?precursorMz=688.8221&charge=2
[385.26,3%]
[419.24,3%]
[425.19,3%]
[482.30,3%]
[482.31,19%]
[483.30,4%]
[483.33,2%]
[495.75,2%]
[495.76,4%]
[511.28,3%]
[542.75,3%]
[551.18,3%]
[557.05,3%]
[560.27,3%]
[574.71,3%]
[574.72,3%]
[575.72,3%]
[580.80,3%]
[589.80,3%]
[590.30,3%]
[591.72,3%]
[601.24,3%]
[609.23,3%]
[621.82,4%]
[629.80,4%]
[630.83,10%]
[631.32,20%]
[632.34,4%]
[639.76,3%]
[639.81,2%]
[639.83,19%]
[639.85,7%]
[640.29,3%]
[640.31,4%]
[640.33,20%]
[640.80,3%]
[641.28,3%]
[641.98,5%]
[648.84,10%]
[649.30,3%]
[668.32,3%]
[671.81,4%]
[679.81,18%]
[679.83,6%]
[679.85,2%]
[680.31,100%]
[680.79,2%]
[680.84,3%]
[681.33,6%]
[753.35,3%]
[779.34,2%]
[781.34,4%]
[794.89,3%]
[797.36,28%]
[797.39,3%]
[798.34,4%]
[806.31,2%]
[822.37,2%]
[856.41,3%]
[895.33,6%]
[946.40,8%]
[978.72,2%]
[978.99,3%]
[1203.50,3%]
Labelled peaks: 680.31 [prec-NH3++], 797.36 [b7-H3PO4], 639.83 [prec-H3PO4++], 482.31 [y4], 679.81 [prec-H2O++], 895.33 [b7], 385.26 [y3], 649.30 [y5], 560.27 [y9++], 511.28 [y9-H3PO4++], 495.75 [y8++]
Proposed peptide: QEEQRGS(ph)PPLR
Assignment confidence: 0.99
Molecular formula: C53H90N19O22P | Calculated mass: 1375.6245 Da | Mass error: +3.7 ppm | Bond coverage: 5 of 10 | Organism: Homo sapiens | Neutral mass: 1375.630 Da | Order not shown by the fragments: Q1-E2, Q4-G6, P9-R11

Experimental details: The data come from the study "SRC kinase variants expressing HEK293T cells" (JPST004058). Derived from Homo sapiens. The protease used was trypsin.